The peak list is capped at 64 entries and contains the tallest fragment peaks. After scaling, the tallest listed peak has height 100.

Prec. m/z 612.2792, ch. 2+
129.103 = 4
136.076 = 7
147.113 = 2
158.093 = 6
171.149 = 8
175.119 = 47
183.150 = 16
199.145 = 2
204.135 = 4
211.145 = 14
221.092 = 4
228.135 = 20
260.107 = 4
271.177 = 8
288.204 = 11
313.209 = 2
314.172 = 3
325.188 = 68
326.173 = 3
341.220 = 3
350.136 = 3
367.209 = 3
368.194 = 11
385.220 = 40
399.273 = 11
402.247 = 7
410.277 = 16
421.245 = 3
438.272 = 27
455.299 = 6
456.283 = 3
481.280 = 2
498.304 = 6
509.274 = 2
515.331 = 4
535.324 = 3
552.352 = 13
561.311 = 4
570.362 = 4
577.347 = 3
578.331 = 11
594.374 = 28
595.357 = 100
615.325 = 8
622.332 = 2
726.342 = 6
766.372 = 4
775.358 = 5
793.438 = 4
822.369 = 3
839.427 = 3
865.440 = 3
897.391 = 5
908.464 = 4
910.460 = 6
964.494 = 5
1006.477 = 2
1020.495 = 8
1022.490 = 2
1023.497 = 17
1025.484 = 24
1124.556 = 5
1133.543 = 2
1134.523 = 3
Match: YGEVC(+57.02)PANWK, probability 60%
Neutral mass: 1222.544 Da
Fragment ions:
129.103 = 4 = y1-H2O
136.076 = 7 = immonium Y
147.113 = 2 = y1
158.093 = 6 = unknown
171.149 = 8 = unknown
175.119 = 47 = unknown
183.150 = 16 = unknown
199.145 = 2 = unknown
204.135 = 4 = unknown
211.145 = 14 = unknown
221.092 = 4 = b2
228.135 = 20 = unknown
260.107 = 4 = unknown
271.177 = 8 = unknown
288.204 = 11 = unknown
313.209 = 2 = unknown
314.172 = 3 = unknown
325.188 = 68 = unknown
326.173 = 3 = unknown
341.220 = 3 = unknown
350.136 = 3 = b3
367.209 = 3 = unknown
368.194 = 11 = unknown
385.220 = 40 = unknown
399.273 = 11 = unknown
402.247 = 7 = unknown
410.277 = 16 = unknown
421.245 = 3 = unknown
438.272 = 27 = unknown
455.299 = 6 = unknown
456.283 = 3 = unknown
481.280 = 2 = unknown
498.304 = 6 = unknown
509.274 = 2 = unknown
515.331 = 4 = unknown
535.324 = 3 = unknown
552.352 = 13 = unknown
561.311 = 4 = unknown
570.362 = 4 = unknown
577.347 = 3 = unknown
578.331 = 11 = unknown
594.374 = 28 = unknown
595.357 = 100 = unknown
615.325 = 8 = y5
622.332 = 2 = unknown
726.342 = 6 = unknown
766.372 = 4 = unknown
775.358 = 5 = y6
793.438 = 4 = unknown
822.369 = 3 = unknown
839.427 = 3 = unknown
865.440 = 3 = unknown
897.391 = 5 = unknown
908.464 = 4 = unknown
910.460 = 6 = unknown
964.494 = 5 = unknown
1006.477 = 2 = unknown
1020.495 = 8 = unknown
1022.490 = 2 = unknown
1023.497 = 17 = unknown
1025.484 = 24 = unknown
1124.556 = 5 = unknown
1133.543 = 2 = unknown
1134.523 = 3 = unknown

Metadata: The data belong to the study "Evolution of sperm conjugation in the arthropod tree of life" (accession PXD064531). Recorded for this sample: organism: Cuerna striata; material: spermatostyles (pooled from several males); extract: SDS-PAGE gel slice, in-gel tryptic digest; fraction: gel slice 3. Protease for the digest: trypsin. The instrument used was Orbitrap Fusion Lumos.